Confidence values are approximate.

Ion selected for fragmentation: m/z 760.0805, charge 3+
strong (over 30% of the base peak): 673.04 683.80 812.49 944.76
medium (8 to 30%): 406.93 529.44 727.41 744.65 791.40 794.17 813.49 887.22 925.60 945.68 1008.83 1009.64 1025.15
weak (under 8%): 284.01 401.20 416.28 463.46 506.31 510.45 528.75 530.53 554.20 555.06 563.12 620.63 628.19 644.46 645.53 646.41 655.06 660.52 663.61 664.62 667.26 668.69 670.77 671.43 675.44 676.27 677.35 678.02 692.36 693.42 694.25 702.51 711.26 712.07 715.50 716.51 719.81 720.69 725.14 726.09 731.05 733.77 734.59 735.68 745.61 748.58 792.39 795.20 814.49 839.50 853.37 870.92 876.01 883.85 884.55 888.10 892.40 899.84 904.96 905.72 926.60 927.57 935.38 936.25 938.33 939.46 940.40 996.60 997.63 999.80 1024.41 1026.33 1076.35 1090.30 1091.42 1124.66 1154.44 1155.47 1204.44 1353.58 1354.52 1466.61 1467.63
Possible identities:
1. VYKDWVFTDQALPADLIKR, probability 99%
Protein's organism: Pisum sativum
Measured neutral mass: 2277.220 Da
Order taken from the database: F7-D9, L16-R19
Peaks accounted for: 529.44 (y4) | 644.46 (y5) | 715.50 (y6) | 812.49 (y7) | 406.93 (y7++) | 925.60 (y8) | 996.60 (y9) | 1124.66 (y10) | 744.65 (y13++) | 794.17 (y14++) | 887.22 (y15++) | 944.76 (y16++) | 1008.83 (y17++) | 673.04 (y17+++) | 1090.30 (y18++) | 727.41 (y18+++) | 506.31 (b4) | 692.36 (b5) | 791.40 (b6) | 1154.44 (b9) | 1353.58 (b11) | 1466.61 (b12) | 530.53 (y4 isotope) | 645.53 (y5 isotope) | 693.42 (b5 isotope) | 792.39 (b6 isotope) | 813.49 (y7 isotope) | 926.60 (y8 isotope) | 997.63 (y9 isotope) | 1155.47 (b9 isotope) | 1354.52 (b11 isotope) | 1467.63 (b12 isotope)

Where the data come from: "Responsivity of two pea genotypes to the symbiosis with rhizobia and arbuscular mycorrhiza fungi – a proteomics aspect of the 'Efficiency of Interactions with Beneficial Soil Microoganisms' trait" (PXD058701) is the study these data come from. Derived from Lathyrus oleraceus. Sample conditions: strain: k-3358 (low responsive); material: root; treatment: non-inoculated control; time: 4 weeks growth; medium: non-sterile soil. Protein cleavage by trypsin. MS instrument: LTQ Orbitrap | fragmentation: CID. The fragment scans are low resolution (about ±0.5 m/z).